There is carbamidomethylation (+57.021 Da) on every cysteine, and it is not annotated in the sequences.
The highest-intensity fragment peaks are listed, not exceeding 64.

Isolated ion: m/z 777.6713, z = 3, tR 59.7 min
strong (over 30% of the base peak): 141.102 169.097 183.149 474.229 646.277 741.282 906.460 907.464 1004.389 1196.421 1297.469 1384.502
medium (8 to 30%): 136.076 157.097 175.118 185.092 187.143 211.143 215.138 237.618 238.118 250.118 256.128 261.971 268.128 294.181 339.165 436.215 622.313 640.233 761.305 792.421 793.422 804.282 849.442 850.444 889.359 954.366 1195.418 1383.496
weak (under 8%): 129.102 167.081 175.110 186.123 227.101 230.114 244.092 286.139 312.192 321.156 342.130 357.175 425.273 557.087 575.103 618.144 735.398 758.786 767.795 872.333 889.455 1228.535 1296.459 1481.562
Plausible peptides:
1. LTPLPEDNSM[Oxidation]NVDQDGDPSDR 0.99
Mods: oxidation on M10
Chemical formula: C93H147N27O41S
Theoretical neutral mass: 2329.9968 Da
Error: -2.0 ppm
Intensity explained: 26%
Bond coverage: 9 of 20
From protein: DNA-dependent protein kinase catalytic subunit (PRKDC, P78527)
Taxon: Homo sapiens
Observed mass: 2329.992 Da
Order taken from the database: L1-T2, P5-V12, G16-D17, P18-D20
Fragment annotation:
- y1, 175.12
- y4, 474.23
- y4++, 237.62
- y6, 646.28
- y7, 761.31
- y8, 889.36
- y9, 1004.39
- b2, 215.14
- b3, 312.19
- b4, 425.27
- y8-NH3, 872.33
- b3-H2O, 294.18
- a2, 187.14
- internal PED, 342.13

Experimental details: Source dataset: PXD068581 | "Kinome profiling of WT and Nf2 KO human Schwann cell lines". In terms of species, the sample is from Homo sapiens. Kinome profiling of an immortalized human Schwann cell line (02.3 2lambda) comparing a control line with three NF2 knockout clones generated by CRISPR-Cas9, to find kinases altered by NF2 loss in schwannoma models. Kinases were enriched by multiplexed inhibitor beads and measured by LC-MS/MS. The sample: strain: hTERT ipn02.3 2lambda Schwann cell line; material: cultured Schwann cells; genotype: NF2 knockout; clone: NF2 knockout clone 3; medium: DMEM with 10% fetal bovine serum; extract: multiplexed kinase inhibitor bead (MIB) enrichment. Cleavage enzyme: trypsin. Fragment spectra were generated by HCD and measured on Q Exactive HF.